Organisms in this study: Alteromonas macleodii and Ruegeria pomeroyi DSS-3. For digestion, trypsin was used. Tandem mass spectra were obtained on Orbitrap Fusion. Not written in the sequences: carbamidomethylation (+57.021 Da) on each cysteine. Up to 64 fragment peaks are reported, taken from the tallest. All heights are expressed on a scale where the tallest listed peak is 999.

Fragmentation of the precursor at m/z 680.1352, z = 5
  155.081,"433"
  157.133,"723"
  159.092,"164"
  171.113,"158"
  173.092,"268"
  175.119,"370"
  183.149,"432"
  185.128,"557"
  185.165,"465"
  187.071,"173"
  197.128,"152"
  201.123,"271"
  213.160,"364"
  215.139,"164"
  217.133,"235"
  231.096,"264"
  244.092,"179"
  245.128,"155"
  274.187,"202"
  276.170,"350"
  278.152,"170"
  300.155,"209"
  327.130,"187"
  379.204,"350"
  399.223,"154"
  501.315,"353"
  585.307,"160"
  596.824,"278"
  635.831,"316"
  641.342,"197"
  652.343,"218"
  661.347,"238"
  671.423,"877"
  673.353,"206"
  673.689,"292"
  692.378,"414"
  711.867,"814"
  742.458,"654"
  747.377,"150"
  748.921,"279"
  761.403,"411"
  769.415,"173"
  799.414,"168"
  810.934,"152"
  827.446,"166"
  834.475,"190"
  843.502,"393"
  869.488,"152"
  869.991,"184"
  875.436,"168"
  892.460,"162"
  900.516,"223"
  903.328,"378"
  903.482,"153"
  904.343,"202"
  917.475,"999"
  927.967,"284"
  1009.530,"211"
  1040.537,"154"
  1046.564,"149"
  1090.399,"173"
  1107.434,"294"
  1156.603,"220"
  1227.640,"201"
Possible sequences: {"APECTTENFGPIGTGPFVVTEFKPNDVITMK": "strong, 90%"}
Modified residues: only the fixed ones
Formula: C152H234N36O48S2
Calculated monoisotopic mass: 3395.6418 Da
Mass error: -0.6 ppm
Matched intensity: 26%
Bonds covered: 11 of 30
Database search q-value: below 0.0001
Measured neutral mass: 3395.640 Da
Residues whose order the peaks leave open: A1-G10, P11-I12, G13-T14, G15-F17, F22-K23, P24-I28, M30-K31
Matched peaks:
- y2, 278.152
- int. PND, 327.130
- y3, 379.204
- y10(2+), 596.824
- y17(3+), 641.342
- y11-H2O(2+), 652.343
- y11(2+), 661.347
- int. PFVVTE, 673.353
- y12(2+), 711.867
- y13(2+), 761.403
- y14(2+), 810.934
- y8, 917.475
- y19(2+), 1040.537
- b10-NH3, 1090.399
- b10, 1107.434
Likely also present: VLADLEGANADQTAGINIVR, charge 3, m/z 680.69; its peaks: y1 175.119, b2 213.160, y2 274.187, b4 399.223, y4 501.315, y6 671.423, y7 742.458, y8 843.502